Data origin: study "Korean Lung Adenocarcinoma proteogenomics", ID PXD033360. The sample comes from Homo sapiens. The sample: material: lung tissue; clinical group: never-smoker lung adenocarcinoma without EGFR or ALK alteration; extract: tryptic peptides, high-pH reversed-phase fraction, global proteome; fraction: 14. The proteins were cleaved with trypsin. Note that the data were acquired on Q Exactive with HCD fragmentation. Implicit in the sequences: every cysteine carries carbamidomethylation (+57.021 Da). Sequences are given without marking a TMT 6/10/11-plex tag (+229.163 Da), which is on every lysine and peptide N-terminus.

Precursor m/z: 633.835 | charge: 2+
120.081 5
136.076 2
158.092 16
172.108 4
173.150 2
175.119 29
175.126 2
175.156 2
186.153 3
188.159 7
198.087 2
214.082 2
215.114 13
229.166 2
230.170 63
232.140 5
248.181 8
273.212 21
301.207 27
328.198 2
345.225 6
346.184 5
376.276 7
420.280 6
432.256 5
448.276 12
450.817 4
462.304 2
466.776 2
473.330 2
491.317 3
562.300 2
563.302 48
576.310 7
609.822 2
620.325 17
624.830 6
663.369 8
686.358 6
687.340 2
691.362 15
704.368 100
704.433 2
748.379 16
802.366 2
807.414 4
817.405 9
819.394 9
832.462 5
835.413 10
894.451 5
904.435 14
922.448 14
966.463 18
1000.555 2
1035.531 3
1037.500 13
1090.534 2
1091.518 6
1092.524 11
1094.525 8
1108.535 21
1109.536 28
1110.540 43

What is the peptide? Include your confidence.
AFDGAGSSLGR
Est. probability: 0.99
Could also be: nothing close

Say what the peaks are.
  120.081 imm F
  158.092 y1-NH3
  175.119 y1
  215.114 y2-NH3
  230.170 whole tag
  232.140 y2
  273.212 a1
  301.207 b1
  328.198 y3-NH3
  345.225 y3
  420.280 a2
  432.256 y4
  448.276 b2
  563.302 b3
  576.310 y6
  620.325 b4
  624.830 precursor-H2O²⁺
  663.369 a5
  686.358 y8-H2O
  687.340 y8-NH3
  691.362 b5
  704.368 y8
  748.379 b6
  802.366 y9-NH3
  807.414 a7
  817.405 b7-H2O
  819.394 y9
  835.413 b7
  894.451 a8
  904.435 b8-H2O
  922.448 b8
  966.463 y10
  1035.531 b9

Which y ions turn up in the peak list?
y1, y2, y3, y4, y6, y8, y9 and y10.